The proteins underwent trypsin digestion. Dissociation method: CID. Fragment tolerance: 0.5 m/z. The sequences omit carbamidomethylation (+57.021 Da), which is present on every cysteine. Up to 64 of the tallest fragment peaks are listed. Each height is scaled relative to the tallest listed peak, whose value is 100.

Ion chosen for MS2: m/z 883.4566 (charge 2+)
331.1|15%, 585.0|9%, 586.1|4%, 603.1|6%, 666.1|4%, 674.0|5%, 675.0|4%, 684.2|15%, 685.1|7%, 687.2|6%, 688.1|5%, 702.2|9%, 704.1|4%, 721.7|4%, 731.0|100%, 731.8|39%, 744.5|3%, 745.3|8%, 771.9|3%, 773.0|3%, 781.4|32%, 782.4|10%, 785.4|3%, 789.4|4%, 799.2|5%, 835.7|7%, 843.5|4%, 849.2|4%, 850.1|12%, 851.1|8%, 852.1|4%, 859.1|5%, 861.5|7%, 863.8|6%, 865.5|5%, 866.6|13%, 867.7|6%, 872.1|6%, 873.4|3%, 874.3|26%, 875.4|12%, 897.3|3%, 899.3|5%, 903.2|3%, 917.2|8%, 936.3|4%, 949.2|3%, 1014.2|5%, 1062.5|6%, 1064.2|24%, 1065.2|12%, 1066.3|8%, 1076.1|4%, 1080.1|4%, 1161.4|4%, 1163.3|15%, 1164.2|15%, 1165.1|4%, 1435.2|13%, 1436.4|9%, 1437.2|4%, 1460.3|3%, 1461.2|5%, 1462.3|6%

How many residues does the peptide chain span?
Residues: 16.

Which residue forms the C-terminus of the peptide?
That is lysine (K).

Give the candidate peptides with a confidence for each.
1) GFTPSLVDVYNELSPK, confident, 99%

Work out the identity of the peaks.
331.1 -> y3 | 585.0 -> b6-H2O | 586.1 -> b6-H2O isotope | 603.1 -> b6 | 674.0 -> a7 | 684.2 -> b7-H2O | 685.1 -> b7-H2O isotope | 687.2 -> y6 | 702.2 -> b7 | 731.0 -> y13++ | 781.4 -> y14++ | 799.2 -> b8-H2O | 850.1 -> y7 | 851.1 -> y7 isotope | 874.3 -> precursor-H2O++ | 949.2 -> y8 | 1064.2 -> y9 | 1065.2 -> y9 isotope | 1163.3 -> y10 | 1435.2 -> b13 | 1436.4 -> b13 isotope

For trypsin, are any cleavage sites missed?
Missed cleavages: none.

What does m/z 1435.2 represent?
What appears at m/z 1435.2 is b13, namely the first 13 residues (GFTPSLVDVYNEL), charge 1+.

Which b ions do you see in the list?
b6, b7 and b13.

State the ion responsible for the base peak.
m/z 731.0: y13++, the last 13 residues (PSLVDVYNELSPK), charge 2+.